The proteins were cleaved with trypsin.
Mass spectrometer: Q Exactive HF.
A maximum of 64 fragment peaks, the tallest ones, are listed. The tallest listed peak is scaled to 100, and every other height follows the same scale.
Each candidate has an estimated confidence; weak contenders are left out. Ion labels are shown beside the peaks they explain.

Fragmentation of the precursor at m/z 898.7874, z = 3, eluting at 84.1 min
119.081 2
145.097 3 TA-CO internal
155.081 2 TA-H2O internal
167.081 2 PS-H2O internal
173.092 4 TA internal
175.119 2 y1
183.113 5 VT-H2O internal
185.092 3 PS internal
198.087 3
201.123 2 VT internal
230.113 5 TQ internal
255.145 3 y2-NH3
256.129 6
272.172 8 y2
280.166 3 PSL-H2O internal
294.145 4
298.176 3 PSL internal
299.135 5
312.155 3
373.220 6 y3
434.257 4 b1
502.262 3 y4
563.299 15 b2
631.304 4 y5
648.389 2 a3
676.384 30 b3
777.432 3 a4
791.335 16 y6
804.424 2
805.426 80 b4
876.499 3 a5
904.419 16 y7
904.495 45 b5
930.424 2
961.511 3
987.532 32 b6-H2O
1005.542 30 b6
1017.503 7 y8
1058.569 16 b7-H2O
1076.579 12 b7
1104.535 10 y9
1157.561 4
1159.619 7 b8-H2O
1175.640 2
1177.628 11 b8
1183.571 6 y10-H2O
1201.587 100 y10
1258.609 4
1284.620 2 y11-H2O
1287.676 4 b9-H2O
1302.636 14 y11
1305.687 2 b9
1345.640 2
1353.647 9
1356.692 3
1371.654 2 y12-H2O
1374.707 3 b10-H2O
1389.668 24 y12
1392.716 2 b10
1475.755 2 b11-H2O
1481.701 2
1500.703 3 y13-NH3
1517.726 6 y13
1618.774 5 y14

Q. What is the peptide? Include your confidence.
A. [+304.2071]-EEIEVTATQSTPSLLC[+57.0215]EETPR
Probability: 0.99

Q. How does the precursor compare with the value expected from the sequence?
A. The calculated value is m/z 898.7870, and the resulting error is +0.5 ppm.

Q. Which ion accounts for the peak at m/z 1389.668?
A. The peak at m/z 1389.668 belongs to y12, i.e. the last 12 residues (STPSLLCEETPR), charge 1+.

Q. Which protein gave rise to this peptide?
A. Microtubule-associated protein (Map4, A0A8I5ZRQ1), residues 469 to 489.